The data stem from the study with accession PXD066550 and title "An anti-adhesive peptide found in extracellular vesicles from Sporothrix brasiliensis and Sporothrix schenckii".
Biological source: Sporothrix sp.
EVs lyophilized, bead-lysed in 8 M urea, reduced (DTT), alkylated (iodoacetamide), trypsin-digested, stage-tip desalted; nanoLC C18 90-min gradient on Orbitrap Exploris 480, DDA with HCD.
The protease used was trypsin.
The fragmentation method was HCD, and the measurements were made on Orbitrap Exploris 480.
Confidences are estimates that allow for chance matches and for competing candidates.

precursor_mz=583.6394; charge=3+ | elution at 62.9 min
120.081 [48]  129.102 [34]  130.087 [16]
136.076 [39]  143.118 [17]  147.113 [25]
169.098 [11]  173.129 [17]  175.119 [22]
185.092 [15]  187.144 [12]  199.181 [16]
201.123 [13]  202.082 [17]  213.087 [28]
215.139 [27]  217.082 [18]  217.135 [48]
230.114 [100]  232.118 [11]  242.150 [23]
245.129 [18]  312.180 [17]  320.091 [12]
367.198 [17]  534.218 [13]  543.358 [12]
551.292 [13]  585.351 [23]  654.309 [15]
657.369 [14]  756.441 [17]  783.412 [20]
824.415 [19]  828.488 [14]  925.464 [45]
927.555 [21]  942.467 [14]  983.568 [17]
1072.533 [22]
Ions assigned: {"136.076": "Imm-Y", "129.102": "y(1)-H2O", "147.113": "y(1)", "756.441": "y(6)", "983.568": "y(8)", "130.087": "y(1)-NH3", "657.369": "y(5)", "320.091": "b(3)"}
Matches:
* DGM(+15.99)LAYVNLVQRPEK | high
Modified residues: oxidation on M3
Mass error: +2.1 ppm
Matched intensity: 19%
Backbone bonds with an ion: 5 of 14
Stretches of unproven order: D1-M3, L4-V7, N8-L9, Q11-E14